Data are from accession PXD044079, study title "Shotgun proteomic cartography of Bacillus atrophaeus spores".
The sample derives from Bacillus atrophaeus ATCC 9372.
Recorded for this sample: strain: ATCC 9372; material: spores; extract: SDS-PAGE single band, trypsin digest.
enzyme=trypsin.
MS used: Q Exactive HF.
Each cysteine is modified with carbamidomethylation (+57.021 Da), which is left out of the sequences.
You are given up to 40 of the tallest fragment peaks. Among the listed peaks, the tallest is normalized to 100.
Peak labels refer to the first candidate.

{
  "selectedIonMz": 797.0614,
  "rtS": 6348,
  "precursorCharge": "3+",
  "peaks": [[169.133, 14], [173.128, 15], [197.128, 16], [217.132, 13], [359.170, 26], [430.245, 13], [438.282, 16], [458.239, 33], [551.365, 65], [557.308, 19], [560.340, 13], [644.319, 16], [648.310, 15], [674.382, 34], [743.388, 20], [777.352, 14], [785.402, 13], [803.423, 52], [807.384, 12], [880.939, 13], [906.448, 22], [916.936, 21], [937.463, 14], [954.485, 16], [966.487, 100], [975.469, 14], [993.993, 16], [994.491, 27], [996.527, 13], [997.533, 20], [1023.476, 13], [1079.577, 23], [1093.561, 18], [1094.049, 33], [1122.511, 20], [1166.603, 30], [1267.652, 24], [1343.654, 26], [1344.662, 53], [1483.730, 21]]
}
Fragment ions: 560.340 = y5 | 674.382 = y6 +N | 803.423 = y7 +E | 966.487 = y8 +Y | 1079.577 = y9 +L | 1166.603 = y10 +S | 1267.652 = y11 +T | 1483.730 = y13 +SE | 916.936 = y15++ +WY | 197.128 = b2 +VP | 458.239 = b4 +FN | 557.308 = b5 +V | 743.388 = b6 +W | 906.448 = b7 +Y | 975.469 = b8-H2O | 169.133 = a2 | 430.245 = a4 | 359.170 = int(PFN) | 644.319 = int(PFNVW) | 807.384 = int(PFNVWY)
Putative peptide: VPFNVWYSETSLYENGKIDK (very high)
Modifications: none | Formula: C111H161N25O34 | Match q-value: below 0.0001 | Taxon: Bacillus atrophaeus | Residues the ladder does not order: V1-P2, F3-N4, S8-E9, G16-K20